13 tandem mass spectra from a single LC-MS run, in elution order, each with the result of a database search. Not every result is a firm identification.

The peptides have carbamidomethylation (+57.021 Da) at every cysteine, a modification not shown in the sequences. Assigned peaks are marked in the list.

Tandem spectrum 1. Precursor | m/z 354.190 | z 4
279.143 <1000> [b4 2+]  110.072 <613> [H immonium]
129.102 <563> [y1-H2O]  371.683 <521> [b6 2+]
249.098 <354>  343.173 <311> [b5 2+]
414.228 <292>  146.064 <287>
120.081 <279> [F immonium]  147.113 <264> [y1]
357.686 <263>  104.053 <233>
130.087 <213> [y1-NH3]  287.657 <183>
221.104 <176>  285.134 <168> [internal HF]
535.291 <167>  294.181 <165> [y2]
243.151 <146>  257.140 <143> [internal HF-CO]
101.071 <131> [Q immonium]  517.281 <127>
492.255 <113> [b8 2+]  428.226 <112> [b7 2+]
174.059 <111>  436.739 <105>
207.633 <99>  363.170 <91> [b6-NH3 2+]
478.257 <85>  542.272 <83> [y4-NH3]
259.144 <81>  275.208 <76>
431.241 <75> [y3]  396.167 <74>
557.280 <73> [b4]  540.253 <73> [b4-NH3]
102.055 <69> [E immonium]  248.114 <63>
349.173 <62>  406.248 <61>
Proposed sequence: RREDQGLQHFK 99%
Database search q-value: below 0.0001
Protein's organism: Mus musculus

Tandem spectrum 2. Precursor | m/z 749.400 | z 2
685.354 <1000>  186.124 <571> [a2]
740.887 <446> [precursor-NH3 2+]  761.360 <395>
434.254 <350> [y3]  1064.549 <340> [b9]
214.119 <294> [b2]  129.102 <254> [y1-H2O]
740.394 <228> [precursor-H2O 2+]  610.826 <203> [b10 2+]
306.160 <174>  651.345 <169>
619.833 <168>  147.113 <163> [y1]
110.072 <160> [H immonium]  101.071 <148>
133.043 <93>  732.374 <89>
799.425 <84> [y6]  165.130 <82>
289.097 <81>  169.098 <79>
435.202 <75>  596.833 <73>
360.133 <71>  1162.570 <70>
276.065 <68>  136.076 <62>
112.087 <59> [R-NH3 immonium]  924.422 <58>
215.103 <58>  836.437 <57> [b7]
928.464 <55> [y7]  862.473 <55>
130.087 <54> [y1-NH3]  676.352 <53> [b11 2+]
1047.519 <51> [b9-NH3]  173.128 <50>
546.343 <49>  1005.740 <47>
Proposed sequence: NVVTREHLDRMK 99%
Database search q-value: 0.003

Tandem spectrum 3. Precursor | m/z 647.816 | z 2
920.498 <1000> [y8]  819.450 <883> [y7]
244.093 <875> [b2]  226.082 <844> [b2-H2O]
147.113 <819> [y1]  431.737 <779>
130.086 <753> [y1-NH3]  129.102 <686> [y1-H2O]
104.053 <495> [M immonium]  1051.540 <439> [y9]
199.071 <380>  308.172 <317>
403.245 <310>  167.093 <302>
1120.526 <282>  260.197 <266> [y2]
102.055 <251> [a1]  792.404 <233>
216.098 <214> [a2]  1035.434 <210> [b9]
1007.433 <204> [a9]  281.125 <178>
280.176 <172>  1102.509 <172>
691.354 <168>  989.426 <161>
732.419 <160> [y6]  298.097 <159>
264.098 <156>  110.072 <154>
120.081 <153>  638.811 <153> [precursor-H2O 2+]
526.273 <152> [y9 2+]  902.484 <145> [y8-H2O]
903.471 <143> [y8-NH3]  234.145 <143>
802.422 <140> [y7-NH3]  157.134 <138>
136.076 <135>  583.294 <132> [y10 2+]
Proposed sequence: ENMTSQRGMLK 99%
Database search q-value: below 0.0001
Protein's organism: Mus musculus

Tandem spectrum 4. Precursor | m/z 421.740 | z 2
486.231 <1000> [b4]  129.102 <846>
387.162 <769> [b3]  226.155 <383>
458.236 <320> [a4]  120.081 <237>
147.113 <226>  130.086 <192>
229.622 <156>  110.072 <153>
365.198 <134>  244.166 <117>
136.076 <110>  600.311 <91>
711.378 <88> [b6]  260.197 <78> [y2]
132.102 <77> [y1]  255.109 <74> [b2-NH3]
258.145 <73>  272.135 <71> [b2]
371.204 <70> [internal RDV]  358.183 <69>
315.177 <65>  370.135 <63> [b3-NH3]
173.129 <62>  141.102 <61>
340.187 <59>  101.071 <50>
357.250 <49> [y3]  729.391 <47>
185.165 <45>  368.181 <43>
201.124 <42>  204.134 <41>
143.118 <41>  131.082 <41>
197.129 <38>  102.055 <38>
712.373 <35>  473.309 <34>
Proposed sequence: DRDVPKL 95%
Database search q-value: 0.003
Protein's organism: Mus musculus

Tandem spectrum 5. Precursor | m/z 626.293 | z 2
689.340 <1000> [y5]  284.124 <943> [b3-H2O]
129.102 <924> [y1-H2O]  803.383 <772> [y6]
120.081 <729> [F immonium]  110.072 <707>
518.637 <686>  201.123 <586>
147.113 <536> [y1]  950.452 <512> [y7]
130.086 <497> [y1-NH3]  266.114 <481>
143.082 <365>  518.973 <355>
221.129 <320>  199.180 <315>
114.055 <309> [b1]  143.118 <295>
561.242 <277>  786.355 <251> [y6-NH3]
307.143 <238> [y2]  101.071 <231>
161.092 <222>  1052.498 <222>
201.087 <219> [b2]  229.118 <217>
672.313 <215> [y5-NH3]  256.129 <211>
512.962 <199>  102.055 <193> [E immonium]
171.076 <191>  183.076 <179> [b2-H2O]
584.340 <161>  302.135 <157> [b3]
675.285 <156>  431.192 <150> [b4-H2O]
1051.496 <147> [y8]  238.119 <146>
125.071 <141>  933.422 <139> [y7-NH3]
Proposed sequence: (ac)-ASTFNPRECK 99%
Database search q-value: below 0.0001
Protein's organism: Mus musculus

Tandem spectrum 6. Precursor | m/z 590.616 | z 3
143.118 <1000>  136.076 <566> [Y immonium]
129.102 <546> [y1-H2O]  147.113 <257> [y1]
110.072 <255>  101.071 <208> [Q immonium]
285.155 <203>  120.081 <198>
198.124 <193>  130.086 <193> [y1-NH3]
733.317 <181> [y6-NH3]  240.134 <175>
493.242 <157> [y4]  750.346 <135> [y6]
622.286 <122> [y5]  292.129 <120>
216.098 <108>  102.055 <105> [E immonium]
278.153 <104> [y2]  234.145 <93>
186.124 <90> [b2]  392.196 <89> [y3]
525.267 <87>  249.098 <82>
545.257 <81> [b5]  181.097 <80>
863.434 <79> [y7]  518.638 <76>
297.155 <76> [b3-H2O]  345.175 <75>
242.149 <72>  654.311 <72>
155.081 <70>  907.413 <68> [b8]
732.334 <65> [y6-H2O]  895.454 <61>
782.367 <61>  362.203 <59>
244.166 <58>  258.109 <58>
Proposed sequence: GKETEYQALQETNMK 99%
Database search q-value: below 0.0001
Protein's organism: Mus musculus

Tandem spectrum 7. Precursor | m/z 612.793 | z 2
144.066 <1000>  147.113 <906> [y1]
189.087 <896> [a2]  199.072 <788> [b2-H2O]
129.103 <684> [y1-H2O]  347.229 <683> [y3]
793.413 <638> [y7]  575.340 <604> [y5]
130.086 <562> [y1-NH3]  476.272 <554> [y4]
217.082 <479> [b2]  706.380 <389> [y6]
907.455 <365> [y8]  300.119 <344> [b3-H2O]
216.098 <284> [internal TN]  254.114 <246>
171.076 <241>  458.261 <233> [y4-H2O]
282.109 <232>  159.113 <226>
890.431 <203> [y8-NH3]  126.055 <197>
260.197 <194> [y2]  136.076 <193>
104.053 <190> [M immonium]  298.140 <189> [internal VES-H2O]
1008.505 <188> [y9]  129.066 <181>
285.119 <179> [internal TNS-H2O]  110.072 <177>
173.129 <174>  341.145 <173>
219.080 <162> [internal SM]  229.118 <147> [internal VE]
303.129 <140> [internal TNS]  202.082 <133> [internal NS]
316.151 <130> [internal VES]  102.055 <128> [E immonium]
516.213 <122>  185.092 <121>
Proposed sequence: DTTNSMVESIK 99%
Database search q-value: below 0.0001
Protein's organism: Mus musculus

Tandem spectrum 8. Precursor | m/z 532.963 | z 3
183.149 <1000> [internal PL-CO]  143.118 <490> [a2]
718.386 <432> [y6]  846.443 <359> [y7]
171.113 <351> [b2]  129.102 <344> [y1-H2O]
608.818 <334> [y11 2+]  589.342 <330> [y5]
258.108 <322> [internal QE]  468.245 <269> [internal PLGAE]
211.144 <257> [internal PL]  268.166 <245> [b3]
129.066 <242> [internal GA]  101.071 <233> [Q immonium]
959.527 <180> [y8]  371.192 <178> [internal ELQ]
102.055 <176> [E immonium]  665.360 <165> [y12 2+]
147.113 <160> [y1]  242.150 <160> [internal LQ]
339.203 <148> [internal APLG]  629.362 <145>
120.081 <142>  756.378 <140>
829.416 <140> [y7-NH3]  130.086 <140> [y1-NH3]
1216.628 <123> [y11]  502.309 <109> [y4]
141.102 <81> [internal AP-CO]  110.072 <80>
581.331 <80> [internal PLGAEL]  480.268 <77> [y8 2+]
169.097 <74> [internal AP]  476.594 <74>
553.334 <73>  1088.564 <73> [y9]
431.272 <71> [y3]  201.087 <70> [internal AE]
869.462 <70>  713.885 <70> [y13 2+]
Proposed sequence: VAPLGAELQESARQK 99%
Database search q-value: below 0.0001
Protein's organism: Mus musculus

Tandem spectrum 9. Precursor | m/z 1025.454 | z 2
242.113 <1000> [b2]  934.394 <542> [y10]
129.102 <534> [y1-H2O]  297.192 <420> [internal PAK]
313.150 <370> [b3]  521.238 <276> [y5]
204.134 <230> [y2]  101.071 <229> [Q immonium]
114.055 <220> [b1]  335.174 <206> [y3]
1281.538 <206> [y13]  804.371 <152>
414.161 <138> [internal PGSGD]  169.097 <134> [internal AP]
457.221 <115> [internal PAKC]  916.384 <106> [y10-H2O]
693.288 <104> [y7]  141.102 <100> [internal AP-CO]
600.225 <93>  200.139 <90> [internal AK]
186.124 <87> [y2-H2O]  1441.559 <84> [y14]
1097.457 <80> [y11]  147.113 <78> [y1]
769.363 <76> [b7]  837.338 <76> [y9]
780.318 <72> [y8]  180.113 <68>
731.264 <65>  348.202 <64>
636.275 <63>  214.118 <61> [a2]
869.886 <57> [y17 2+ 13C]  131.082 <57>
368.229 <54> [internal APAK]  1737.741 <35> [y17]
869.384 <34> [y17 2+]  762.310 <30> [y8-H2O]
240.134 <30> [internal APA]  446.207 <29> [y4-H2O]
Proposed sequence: (ac)-AQAPAKCPSYPGSGDGEMGK 99%
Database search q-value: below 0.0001
Protein's organism: Mus musculus

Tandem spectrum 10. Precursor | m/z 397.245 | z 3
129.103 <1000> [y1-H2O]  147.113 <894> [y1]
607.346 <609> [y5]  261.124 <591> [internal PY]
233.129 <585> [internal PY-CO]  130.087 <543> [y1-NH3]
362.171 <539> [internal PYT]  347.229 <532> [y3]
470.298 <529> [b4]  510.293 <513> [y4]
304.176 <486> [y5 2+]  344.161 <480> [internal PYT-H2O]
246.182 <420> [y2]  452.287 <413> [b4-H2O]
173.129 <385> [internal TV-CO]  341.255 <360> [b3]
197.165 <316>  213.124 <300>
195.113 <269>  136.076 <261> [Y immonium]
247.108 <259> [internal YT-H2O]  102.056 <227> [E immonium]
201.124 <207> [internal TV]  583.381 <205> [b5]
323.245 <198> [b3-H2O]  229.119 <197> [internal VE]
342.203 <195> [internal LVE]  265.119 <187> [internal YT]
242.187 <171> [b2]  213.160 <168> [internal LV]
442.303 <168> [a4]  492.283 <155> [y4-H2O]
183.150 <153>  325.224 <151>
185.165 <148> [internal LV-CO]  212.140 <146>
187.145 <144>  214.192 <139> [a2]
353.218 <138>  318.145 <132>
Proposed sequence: KLVELPYTVK 99%
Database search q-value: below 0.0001
Protein's organism: Mus musculus

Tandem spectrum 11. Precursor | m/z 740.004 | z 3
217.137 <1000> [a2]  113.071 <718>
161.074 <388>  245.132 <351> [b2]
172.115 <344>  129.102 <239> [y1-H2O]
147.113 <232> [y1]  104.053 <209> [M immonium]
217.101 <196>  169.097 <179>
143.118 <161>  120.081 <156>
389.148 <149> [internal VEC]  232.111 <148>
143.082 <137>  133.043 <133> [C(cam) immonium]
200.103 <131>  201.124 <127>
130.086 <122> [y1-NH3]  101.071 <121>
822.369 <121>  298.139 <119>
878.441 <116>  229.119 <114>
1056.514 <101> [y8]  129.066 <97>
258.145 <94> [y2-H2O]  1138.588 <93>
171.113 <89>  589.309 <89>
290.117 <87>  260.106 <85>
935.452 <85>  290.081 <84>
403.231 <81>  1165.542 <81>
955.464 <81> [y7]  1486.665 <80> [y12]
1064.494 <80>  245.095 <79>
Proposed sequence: MIVECVMNNATCTRVYEK 90%
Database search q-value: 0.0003
Protein's organism: Mus musculus

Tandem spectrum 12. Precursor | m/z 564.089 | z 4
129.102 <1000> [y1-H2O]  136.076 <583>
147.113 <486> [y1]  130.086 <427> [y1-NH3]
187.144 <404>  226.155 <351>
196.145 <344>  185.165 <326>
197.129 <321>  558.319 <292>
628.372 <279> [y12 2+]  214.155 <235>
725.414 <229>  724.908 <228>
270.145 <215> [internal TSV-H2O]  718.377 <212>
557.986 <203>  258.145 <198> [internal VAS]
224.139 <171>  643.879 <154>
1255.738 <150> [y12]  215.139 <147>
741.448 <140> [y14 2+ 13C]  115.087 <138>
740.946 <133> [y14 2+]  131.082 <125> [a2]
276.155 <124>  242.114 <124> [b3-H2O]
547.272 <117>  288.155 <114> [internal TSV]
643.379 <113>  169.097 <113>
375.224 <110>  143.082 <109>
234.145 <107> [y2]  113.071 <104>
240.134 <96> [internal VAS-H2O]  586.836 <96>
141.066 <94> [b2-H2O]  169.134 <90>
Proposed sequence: GTTITSVLPKPALVASRVEVSK 60%

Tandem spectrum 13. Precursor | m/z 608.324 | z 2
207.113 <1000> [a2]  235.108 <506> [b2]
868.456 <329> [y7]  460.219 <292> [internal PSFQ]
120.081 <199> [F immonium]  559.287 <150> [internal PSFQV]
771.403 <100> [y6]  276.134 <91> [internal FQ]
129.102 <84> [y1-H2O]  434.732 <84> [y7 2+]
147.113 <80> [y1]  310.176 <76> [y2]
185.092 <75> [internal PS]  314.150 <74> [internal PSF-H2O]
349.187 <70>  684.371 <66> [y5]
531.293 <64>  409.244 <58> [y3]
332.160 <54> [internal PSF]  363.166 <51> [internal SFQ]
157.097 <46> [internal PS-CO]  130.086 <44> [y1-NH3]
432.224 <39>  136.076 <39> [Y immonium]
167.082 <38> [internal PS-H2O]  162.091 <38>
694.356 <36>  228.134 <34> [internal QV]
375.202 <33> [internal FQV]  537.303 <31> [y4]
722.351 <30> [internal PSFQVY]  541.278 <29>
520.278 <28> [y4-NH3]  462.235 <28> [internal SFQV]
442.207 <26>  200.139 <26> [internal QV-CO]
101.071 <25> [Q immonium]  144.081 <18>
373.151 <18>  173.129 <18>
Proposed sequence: SFIPSFQVYK 99%
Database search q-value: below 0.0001
Protein's organism: Mus musculus

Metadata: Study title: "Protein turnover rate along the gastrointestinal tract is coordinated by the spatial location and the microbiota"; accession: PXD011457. The biological material was derived from Mus musculus. Sample conditions: fraction: SAX fraction pH 11. The sample was digested using trypsin. How were the ions fragmented? By HCD.